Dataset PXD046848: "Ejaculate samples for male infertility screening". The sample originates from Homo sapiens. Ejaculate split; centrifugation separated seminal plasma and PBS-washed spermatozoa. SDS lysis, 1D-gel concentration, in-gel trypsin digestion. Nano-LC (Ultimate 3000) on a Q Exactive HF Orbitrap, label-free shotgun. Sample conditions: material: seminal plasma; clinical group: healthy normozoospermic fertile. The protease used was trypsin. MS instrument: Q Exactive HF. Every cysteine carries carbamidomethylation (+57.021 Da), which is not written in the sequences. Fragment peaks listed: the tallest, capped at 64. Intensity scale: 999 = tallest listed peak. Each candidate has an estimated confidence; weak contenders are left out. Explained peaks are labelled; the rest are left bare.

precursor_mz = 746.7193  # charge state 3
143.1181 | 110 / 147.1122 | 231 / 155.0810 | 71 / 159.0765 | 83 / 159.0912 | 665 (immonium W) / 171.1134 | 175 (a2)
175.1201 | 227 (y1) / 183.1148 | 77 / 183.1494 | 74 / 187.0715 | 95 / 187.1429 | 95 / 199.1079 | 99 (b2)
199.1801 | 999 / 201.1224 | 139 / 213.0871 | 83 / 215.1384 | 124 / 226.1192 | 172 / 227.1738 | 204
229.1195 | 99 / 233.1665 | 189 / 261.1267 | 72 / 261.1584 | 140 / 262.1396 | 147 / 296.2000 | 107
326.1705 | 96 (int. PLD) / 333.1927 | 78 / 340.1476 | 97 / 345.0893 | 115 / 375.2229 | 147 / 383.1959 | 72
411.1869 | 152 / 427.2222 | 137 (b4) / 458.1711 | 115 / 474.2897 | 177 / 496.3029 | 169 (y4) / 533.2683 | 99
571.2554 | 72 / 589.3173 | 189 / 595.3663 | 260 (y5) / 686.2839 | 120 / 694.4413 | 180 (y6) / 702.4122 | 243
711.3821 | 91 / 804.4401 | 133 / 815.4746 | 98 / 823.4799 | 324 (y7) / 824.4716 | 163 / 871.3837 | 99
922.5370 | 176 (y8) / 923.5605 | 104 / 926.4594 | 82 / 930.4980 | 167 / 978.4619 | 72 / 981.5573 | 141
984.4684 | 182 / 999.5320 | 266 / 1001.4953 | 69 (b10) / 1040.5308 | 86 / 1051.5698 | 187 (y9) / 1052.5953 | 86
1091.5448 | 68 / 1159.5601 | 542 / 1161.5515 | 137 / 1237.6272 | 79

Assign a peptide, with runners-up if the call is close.
1. TPLDVGTESTWEVEVVAHIR | secure, 99%

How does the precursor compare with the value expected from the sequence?
With a calculated m/z of 746.7182, the error comes to +1.5 ppm.

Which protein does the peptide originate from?
Growth arrest-specific protein 6 (GAS6, Q14393), residues 495 to 514.